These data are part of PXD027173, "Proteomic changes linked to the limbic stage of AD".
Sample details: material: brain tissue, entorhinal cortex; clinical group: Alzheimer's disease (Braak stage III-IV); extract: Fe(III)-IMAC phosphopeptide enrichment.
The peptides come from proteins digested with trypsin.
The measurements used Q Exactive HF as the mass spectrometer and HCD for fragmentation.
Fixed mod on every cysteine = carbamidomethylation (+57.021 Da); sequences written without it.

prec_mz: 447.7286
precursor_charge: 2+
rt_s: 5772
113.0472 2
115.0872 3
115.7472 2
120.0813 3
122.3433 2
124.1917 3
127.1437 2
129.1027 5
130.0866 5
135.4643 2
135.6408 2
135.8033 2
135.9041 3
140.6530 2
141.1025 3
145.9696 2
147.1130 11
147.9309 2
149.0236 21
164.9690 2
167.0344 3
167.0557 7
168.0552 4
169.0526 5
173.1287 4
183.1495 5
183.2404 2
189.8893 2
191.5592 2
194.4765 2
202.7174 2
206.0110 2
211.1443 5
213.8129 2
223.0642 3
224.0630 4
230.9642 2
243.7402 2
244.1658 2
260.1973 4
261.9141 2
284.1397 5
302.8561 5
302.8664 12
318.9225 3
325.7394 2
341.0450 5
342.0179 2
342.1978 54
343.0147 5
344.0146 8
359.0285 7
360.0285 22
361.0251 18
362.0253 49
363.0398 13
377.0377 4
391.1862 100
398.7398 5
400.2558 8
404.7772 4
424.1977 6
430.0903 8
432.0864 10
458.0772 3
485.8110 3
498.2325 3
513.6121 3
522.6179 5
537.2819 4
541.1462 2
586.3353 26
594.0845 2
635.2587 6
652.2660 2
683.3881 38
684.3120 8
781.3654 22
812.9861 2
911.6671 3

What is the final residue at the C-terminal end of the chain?
K, lysine.

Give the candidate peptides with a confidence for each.
  IPWS(ph)ALK (confidence 99%)

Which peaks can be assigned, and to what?
391.1862: y6++, 342.1978: y6-H3PO4++, 683.3881: y6-H3PO4, 586.3353: y5-H3PO4, 781.3654: y6, 147.1130: y1, 400.2558: y4-H3PO4, 684.3120: y5, 635.2587: b5, 130.0866: y1-NH3, 398.7398: precursor-H3PO4++, 129.1027: y1-H2O, 183.1495: a2, 284.1397: PW internal, 211.1443: b2, 537.2819: b5-H3PO4, 260.1973: y2, 498.2325: y4

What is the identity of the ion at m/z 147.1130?
m/z 147.1130 is identified as y1, representing the last residue (K), charge 1+.

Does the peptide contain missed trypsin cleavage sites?
It has none.